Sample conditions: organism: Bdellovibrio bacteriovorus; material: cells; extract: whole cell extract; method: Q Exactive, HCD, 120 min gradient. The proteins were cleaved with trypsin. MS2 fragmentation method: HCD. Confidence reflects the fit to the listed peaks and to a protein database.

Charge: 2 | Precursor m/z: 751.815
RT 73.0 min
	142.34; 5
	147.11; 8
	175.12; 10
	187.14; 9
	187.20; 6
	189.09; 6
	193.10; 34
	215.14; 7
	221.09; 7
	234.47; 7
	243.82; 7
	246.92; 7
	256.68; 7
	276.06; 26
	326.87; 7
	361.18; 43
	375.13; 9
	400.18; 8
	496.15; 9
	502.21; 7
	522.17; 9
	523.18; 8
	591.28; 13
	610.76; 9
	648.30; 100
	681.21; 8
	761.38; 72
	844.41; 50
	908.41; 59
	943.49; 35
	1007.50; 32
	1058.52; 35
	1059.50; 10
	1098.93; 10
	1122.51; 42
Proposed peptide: GYC[Carbamidomethyl]DVM[Oxidation]IGTEGER
ID confidence: very strong
Alternative assignments: n/a
Mods: carbamidomethylation on C3 and oxidation on M6 | Elemental formula: C60H95N17O24S2 | Theoretical neutral mass: 1501.6177 Da | Intensity explained: 72% | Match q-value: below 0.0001 | Protein match: ATP-dependent 6-phosphofructokinase (pfkA, A0A1Z3N4X1) | Observed mass: 1501.615 Da | Stretches of unproven order: G1-Y2, T9-E10, G11-E12
Fragment annotation: y1 at 175.12; a2 at 193.10; b2 at 221.09; internal-C[Carbamidomethyl]D at 276.06; y3 at 361.18; internal-C[Carbamidomethyl]DV at 375.13; b4 at 496.15; internal-C[Carbamidomethyl]DVM[Oxidation] at 522.17; y5 at 591.28; y6 at 648.30; y7 at 761.38; y8-CH4SO at 844.41; y8 at 908.41; y9-CH4SO at 943.49; y10 at 1122.51